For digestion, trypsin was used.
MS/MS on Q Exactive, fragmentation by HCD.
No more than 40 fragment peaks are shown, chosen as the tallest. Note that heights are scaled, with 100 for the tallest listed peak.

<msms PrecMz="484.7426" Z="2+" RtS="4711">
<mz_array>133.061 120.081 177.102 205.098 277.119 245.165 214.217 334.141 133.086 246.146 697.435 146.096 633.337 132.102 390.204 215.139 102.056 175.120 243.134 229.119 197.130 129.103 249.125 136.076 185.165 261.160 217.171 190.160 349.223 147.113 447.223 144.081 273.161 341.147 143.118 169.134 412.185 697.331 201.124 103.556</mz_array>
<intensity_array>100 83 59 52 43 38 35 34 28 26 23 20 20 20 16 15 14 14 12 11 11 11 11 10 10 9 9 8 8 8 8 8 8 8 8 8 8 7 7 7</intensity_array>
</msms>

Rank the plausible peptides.
1. EFIDFAGGI	probable

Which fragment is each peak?
120.081	Imm-F
277.119	b2
334.141	int(DFA)
246.146	y3
132.102	y1
390.204	b3
102.056	a1
249.125	a2
447.223	int(IDFA)

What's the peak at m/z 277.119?
The identity of the m/z 277.119 peak is b2: the first 2 residues (EF), charge 1+.

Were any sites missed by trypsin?
It has none.

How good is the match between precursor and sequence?
Error in ppm: +5.7 (calculated m/z 484.7398).